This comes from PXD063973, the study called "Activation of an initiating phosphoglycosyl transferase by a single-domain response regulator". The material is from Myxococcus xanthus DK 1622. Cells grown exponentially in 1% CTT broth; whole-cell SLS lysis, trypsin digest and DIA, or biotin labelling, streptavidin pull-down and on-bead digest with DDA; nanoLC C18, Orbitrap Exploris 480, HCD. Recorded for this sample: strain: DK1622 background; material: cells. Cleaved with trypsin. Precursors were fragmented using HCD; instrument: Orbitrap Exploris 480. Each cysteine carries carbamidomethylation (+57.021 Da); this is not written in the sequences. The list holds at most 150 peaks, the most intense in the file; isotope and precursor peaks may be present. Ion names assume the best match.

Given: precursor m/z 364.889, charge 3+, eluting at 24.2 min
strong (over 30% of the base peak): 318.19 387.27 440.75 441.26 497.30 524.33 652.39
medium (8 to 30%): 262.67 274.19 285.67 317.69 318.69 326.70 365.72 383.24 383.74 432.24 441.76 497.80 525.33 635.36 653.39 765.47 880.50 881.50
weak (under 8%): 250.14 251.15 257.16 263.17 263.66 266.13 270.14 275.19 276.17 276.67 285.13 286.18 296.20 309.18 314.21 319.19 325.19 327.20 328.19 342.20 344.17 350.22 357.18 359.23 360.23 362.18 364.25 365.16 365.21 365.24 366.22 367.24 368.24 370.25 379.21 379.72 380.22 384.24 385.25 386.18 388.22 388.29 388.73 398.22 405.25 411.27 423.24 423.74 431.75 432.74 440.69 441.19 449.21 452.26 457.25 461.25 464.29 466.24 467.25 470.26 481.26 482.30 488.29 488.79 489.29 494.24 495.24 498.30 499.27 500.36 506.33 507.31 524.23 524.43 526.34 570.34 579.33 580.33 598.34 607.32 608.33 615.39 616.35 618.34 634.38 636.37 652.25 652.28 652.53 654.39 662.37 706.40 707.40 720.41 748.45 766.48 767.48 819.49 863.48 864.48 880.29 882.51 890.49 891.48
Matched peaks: 274.19 (y2), 387.27 (y3), 524.33 (y4), 262.67 (y4(2+)), 652.39 (y5), 326.70 (y5(2+)), 765.47 (y6), 383.24 (y6(2+)), 880.50 (y7), 440.75 (y7(2+)), 497.30 (y8(2+)), 328.19 (b3), 706.40 (b6), 257.16 (y2-NH3), 370.25 (y3-NH3), 507.31 (y4-NH3), 635.36 (y5-NH3), 318.19 (y5-NH3(2+)), 748.45 (y6-NH3), 863.48 (y7-NH3), 431.75 (y7-H2O(2+)), 432.24 (y7-NH3(2+)), 488.29 (y8-H2O(2+)), 488.79 (y8-NH3(2+)), 251.15 (internal-HL), 266.13 (internal-QH), 342.20 (internal-IDL), 350.22 (internal-HLV), 357.18 (internal-DLQ), 379.21 (internal-LQH), 470.26 (internal-IDLQ), 494.24 (internal-DLQH), 263.17 (y4(2+) M+1), 275.19 (y2 M+1), 318.69 (y5-NH3(2+) M+1), 319.19 (y5-NH3(2+) M+2), 327.20 (y5(2+) M+1), 383.74 (y6(2+) M+1), 384.24 (y6(2+) M+2), 432.74 (y7-NH3(2+) M+1), 441.26 (y7(2+) M+1), 441.76 (y7(2+) M+2), 495.24 (internal-DLQH M+1), 497.80 (y8(2+) M+1), 498.30 (y8(2+) M+2), 525.33 (y4 M+1), 526.34 (y4 M+2), 636.37 (y5-NH3 M+1), 653.39 (y5 M+1), 654.39 (y5 M+2), 707.40 (b6 M+1), 766.48 (y6 M+1), 767.48 (y6 M+2), 864.48 (y7-NH3 M+1), 881.50 (y7 M+1)
Peptide call: VIDLQHLVR, 99%
Formula: C49H85N15O13; Theoretical neutral mass: 1091.6451 Da; Intensity explained: 78%; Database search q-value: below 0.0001; From protein: ATPase, AAA family (MXAN_5666, Q1D0L9); Organism: Myxococcus xanthus; Measured neutral mass: 1091.645 Da; Stretches of unproven order: V8-R9